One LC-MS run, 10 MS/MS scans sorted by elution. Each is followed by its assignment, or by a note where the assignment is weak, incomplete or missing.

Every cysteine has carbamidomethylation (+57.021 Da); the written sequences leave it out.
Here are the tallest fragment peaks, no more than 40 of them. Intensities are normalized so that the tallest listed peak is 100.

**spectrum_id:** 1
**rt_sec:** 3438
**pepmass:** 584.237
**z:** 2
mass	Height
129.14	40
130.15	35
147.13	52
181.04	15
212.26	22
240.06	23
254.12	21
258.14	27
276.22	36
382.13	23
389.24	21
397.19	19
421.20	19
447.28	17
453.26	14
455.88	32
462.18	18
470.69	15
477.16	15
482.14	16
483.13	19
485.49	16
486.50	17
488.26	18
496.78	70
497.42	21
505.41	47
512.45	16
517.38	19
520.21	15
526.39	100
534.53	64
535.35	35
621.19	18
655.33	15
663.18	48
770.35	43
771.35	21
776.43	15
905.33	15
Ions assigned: y1 at 147.13, y2 at 276.22, y3 at 389.24, y4 at 526.39, y5 at 655.33, y6 at 770.35, y1-18 at 129.14, y2-18 at 258.14, b8-98^2+ at 462.18, y6 isotope at 771.35
Proposed peptides: {"[Acetyl]-S[Phospho]STDEHIEK": 0.75, "[Acetyl]-SST[Phospho]DEHIEK": 0.15, "[Acetyl]-SS[Phospho]TDEHIEK": 0.10}

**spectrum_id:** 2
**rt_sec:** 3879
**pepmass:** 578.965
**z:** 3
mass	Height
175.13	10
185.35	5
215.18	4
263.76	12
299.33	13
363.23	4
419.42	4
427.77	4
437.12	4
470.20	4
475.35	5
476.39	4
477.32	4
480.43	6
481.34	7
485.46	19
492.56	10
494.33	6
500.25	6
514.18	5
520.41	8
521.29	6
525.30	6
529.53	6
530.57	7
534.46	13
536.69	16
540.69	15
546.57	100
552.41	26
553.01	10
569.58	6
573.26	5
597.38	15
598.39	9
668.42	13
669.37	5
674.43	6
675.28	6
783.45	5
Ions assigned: y1 at 175.13, y4 at 500.25, y5 at 597.38, y6 at 668.42, y7 at 783.45, b9^2+ at 534.46, b5-98^2+ at 263.76, b7-98^2+ at 363.23, b8-98^2+ at 427.77, b9-98^2+ at 485.46, b6-98^2+ or y5^2+ at 299.33, p-98^3+ at 546.57, y6 isotope at 669.37
Proposed peptides: {"GRRS[Phospho]SAQEDAPIVIR": 0.50, "GRRSS[Phospho]AQEDAPIVIR": 0.45}

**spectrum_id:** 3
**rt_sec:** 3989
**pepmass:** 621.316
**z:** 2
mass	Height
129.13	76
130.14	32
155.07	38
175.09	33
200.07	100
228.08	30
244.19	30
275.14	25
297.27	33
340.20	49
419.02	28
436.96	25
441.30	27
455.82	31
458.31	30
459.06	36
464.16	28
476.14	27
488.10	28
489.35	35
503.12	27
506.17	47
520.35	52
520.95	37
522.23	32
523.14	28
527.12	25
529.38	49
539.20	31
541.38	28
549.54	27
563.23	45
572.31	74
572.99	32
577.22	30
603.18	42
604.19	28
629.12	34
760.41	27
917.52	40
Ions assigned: y2 at 275.14, y4 at 489.35, y7 at 760.41, b2 at 228.08, b5 at 539.20, y1-18 at 129.13, y9-98^2+ at 459.06, b3-18 at 297.27, b4-18 at 464.16, b5-98 at 441.30, a2 at 200.07, p-98^2+ at 572.31
Proposed peptides: {"NISS[Phospho]GDVTLKK": 0.75, "NIS[Phospho]SGDVTLKK": 0.20}

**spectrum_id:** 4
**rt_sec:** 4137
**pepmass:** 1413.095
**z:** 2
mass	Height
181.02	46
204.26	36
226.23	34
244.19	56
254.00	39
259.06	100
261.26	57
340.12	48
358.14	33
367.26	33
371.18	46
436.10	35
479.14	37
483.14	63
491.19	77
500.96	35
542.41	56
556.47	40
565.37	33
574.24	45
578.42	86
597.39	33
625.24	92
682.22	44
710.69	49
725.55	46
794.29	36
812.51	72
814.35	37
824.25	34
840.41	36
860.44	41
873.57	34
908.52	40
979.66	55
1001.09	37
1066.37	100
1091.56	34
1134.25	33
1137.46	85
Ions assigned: y2 at 261.26, y4 at 491.19, y5 at 578.42, y7 at 794.29, y8 at 908.52, y9 at 979.66, y10 at 1066.37, y11 at 1137.46, b3 at 259.06, b4 at 358.14, b4-18 at 340.12
Proposed peptides: {"SNGVQDDGGDNDNDATIASANSESTENK": 0.90}

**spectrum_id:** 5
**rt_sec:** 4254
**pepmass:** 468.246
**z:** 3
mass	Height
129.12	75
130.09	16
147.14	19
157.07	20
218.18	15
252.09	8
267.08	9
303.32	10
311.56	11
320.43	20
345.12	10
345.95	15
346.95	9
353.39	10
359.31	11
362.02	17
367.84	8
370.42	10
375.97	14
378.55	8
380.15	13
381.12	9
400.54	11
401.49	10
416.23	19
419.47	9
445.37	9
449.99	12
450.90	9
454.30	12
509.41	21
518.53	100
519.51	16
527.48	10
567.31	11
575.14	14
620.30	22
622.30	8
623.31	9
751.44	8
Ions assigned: y1 at 147.14, y2 at 218.18, y4 at 416.23, y7 at 751.44, y8^2+ at 454.30, y10^2+ at 567.31, b2 at 157.07, b3-18 at 252.09, b7-18^2+ at 353.39, a2 or y1-18 at 129.12, b9-98^2+ or y8-18^2+ at 445.37, y10-98^2+ or y9^2+ at 518.53
Proposed peptides: {"GVIPERAPS[Phospho]PTAK": 0.99}

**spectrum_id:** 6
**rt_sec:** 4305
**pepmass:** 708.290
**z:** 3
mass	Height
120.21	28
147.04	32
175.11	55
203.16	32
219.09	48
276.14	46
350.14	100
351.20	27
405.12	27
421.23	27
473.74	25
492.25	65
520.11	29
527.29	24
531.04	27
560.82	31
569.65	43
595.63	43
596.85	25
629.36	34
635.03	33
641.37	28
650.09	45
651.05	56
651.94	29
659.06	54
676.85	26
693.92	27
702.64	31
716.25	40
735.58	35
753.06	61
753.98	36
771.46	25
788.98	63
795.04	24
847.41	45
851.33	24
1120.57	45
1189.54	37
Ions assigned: y1 at 175.11, y2 at 276.14, y3 at 405.12, y4 at 492.25, y5 at 629.36, y6 at 716.25, y7 at 847.41, y10 at 1120.57, y10^2+ at 560.82, y17^3+ at 641.37, b3 at 350.14, b5 at 520.11, b10^2+ at 531.04, y15-98^2+ at 788.98, a4 at 421.23, b2 or y3^2+ at 203.16, imm F at 120.21, b3 isotope at 351.20
Proposed peptides: {"SDFVATSQS[Phospho]GSEMSHSETR": 0.80, "SDFVATS[Phospho]QSGSEMSHSETR": 0.15}

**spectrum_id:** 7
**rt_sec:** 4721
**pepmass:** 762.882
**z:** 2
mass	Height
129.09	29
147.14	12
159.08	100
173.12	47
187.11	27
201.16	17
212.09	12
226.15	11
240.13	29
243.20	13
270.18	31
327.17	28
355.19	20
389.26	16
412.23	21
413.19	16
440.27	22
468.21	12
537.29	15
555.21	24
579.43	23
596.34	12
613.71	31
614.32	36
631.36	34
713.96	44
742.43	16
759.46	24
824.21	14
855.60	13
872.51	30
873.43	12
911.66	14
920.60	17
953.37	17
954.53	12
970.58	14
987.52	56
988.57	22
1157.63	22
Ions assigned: y1 at 147.14, y3 at 389.26, y5 at 631.36, y6 at 759.46, y7 at 872.51, y8 at 987.52, y10 at 1157.63, y10^2+ at 579.43, b2 at 201.16, y1-18 at 129.09, y6-17 at 742.43, y8-17 at 970.58, y11-98^2+ at 613.71, b3-98 at 270.18, b4-98 at 327.17, b5-98 at 440.27, b6-98 at 555.21, a2 at 173.12, p-98^2+ at 713.96, y7 isotope at 873.43, y8 isotope at 988.57
Proposed peptides: {"SLS[Phospho]GLDLQNQNKK": 0.98}

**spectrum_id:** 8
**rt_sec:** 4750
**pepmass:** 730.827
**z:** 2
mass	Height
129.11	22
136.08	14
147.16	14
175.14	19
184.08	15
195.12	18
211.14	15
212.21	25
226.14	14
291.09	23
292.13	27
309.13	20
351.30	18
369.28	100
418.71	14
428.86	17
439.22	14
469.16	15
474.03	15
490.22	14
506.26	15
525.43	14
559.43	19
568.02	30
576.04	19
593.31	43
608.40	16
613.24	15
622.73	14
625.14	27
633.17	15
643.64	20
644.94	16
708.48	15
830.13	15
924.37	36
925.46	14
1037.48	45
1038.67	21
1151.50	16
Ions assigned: y1 at 175.14, y3 at 369.28, y4 at 506.26, y5 at 593.31, y6 at 708.48, y9^2+ at 568.02, b2 at 212.21, b4 at 439.22, y3-18 at 351.30, y8-98 at 924.37, y9-98 at 1037.48, y9-18^2+ at 559.43, y10-98 at 1151.50, b2-17 at 195.12, b3-17 at 309.13, a2 at 184.08, y8-98 isotope at 925.46, y9-98 isotope at 1038.67
Proposed peptides: {"NPNLS[Phospho]FDSHPPR": 0.98}

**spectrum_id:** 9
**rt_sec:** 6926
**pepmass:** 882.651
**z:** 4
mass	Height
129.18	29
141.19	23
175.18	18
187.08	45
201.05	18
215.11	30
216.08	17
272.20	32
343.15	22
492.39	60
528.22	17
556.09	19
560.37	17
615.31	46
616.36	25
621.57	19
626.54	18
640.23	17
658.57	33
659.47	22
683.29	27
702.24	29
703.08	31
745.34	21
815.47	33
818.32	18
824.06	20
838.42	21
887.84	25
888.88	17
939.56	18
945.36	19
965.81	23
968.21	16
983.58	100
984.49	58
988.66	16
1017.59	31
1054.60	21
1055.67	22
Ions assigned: y5 at 615.31, y7 at 815.47, y9 at 983.58, y9^2+ at 492.39, y10 at 1054.60, b2 at 215.11, b3 at 343.15, y1-18 at 129.18, b16-98^2+ at 824.06, a2 at 187.08, y6 or b14-98^2+ at 702.24, y5 isotope at 616.36, y9 isotope at 984.49
Proposed peptides: {"DVQKPS[Phospho]DGPS[Phospho]ATASENEQAAASTAAPALSPEEIK": 0.10, "DVQKPS[Phospho]DGPSATASENEQAAAS[Phospho]TAAPALSPEEIK": 0.10, "DVQKPSDGPS[Phospho]ATASENEQAAAS[Phospho]TAAPALSPEEIK": 0.10, "DVQKPS[Phospho]DGPSATAS[Phospho]ENEQAAASTAAPALSPEEIK": 0.10}

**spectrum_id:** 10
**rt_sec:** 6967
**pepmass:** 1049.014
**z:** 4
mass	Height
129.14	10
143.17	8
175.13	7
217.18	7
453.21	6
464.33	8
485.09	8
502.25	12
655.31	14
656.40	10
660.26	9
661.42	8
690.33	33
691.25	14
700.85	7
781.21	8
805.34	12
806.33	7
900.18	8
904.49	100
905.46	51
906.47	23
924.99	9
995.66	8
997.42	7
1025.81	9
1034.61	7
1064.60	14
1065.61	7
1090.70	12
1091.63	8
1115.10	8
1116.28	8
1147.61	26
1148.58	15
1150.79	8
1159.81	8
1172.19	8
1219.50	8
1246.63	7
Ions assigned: y1 at 175.13, y4 at 502.25, y6 at 660.26, y8 at 904.49, y10 at 1090.70, y11 at 1147.61, y12 at 1246.63, b6 at 655.31, b10 at 995.66, b19-17^2+ at 1025.81, b22-98^2+ at 1159.81, a2 at 143.17, y8 isotope at 905.46, y10 isotope at 1091.63, y11 isotope at 1148.58
Proposed peptides: {"AVITNRPGSVS[Phospho]PIKS[Phospho]PTSNFTTNTTQSVGSVPFSAPTER": 0.20, "AVITNRPGSVSPIKS[Phospho]PTS[Phospho]NFTTNTTQSVGSVPFSAPTER": 0.05, "AVITNRPGSVS[Phospho]PIKSPTS[Phospho]NFTTNTTQSVGSVPFSAPTER": 0.05}

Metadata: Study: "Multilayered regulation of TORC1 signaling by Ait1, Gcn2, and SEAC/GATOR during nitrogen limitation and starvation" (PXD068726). Derived from Saccharomyces cerevisiae. Proteins reduced/alkylated (TCEP, iodoacetamide), digested with LysC then trypsin, C18 desalted, phosphopeptides enriched with Ti(IV)-IMAC (flow-through kept for total protein); label-free LC-MS/MS on Orbitrap Fusion Lumos. Proteins were cut into peptides with trypsin. Instrument = Orbitrap Fusion Lumos. MS2 resolution: low (0.5 m/z tolerance).